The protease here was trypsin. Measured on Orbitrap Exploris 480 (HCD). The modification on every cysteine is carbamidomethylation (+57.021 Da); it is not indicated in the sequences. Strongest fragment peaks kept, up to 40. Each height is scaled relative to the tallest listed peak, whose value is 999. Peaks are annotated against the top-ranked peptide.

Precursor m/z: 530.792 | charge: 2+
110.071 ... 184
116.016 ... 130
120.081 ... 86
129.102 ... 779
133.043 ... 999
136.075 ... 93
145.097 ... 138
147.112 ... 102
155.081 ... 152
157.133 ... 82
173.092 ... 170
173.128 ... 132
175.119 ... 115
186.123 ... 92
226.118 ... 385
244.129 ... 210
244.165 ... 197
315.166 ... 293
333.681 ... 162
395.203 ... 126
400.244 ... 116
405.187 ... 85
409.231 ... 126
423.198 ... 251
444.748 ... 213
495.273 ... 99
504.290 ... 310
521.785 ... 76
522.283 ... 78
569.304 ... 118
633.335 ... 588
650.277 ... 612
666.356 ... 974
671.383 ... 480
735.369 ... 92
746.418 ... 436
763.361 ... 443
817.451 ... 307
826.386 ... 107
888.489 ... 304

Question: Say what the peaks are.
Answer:
175.119  y1 +R
504.290  y5
633.335  y6 +E
746.418  y7 +I
817.451  y8 +A
409.231  y8++
888.489  y9 +A
444.748  y9++
495.273  y10++ +T
173.092  b2 +AT
244.129  b3 +A
315.166  b4 +A
155.081  b2-H2O
226.118  b3-H2O
145.097  a2
521.785  prec-H2O++
522.283  prec-NH3++

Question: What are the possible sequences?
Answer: {"ATAAIEGSGKR": "confident, 99%"}